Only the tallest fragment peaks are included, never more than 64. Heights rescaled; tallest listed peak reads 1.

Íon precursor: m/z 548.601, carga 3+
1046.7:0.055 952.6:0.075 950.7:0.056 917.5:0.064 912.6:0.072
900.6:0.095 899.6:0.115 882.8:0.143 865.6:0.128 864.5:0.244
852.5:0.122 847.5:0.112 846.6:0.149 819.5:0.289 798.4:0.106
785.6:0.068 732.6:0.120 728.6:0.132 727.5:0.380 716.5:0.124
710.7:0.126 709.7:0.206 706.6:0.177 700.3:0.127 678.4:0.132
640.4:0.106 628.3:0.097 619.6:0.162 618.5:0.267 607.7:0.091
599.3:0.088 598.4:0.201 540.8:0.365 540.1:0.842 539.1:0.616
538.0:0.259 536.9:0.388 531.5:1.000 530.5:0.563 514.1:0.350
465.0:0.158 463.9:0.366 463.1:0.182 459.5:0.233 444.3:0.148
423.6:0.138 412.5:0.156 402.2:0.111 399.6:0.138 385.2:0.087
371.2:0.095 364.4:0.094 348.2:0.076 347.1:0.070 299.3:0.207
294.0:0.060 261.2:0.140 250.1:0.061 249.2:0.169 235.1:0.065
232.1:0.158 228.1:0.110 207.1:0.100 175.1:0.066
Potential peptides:
  VQALE(cam)EANNDLENK: 70%
  VQALEE(cam)ANNDLENK: 10%
  (cam)-VQALEEANNDLENK: 5%
Localization is not certain.
Precursor neutral mass: 1642.781 Da
Marked peaks under the best match: y2 (261.2), b3 (299.3), b4 (412.5), y8^2 (459.5), b9^2 (514.1), b5 (598.4), b5 M+1 (599.3), y5 (618.5), b11^2 (628.3), b6 (727.5), b6 M+1 (728.6), y6 (732.6), y7 (846.6), y8-H2O (899.6), b8 (912.6), y8 (917.5), y9 (1046.7)

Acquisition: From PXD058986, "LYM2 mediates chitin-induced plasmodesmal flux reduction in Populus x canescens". In terms of species, the sample is from Populus tremula x Populus alba. Sample details: strain: INRA 717-1B4; material: leaf; extract: chitin bead affinity pull-down, SDS-PAGE gel slice in-gel tryptic digest. The protease used was trypsin. Note that the instrument was LTQ Orbitrap Velos. Expect fragment mass errors of up to 0.5 m/z.